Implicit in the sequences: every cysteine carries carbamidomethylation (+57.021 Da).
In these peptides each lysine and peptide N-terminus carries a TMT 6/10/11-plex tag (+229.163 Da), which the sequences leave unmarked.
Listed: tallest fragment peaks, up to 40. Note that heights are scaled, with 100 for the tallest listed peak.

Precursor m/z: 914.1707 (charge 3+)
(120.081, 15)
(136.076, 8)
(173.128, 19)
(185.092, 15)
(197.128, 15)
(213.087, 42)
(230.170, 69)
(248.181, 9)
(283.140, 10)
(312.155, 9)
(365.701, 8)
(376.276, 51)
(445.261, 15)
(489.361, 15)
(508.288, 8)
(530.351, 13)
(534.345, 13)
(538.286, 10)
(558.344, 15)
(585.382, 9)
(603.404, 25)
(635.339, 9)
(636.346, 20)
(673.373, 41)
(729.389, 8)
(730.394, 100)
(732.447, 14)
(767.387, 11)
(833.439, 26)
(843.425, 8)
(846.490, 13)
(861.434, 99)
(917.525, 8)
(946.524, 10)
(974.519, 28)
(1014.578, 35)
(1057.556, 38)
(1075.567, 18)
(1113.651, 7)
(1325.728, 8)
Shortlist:
1. TNLDGMITVQLPDVPANENIK	high, 99%
PTMs: only the fixed ones; Theoretical neutral mass: 2739.4883 Da; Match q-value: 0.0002; Protein's organism: Rattus norvegicus; Order not shown by the fragments: T1-N2, V9-L11, P12-D13
Ions assigned: 376.276 (y1), 489.361 (y2), 603.404 (y3), 732.447 (y4), 846.490 (y5), 917.525 (y6), 1014.578 (y7), 1113.651 (y8), 1325.728 (y10), 445.261 (b2), 558.344 (b3), 673.373 (b4), 730.394 (b5), 861.434 (b6), 974.519 (b7), 1075.567 (b8), 843.425 (b6-H2O), 1057.556 (b8-H2O), 530.351 (a3), 833.439 (a6), 946.524 (a7), 185.092 (internal-PD-CO), 197.128 (internal-VP), 213.087 (internal-PD), 283.140 (internal-PAN), 312.155 (internal-PDV), 230.170 (tag ion)

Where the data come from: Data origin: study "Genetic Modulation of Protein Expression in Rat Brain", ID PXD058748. Taxon: Rattus norvegicus. Experimental condition: material: whole brain. Enzyme used for proteolysis: trypsin. Note that the data were acquired on Orbitrap Fusion with HCD fragmentation.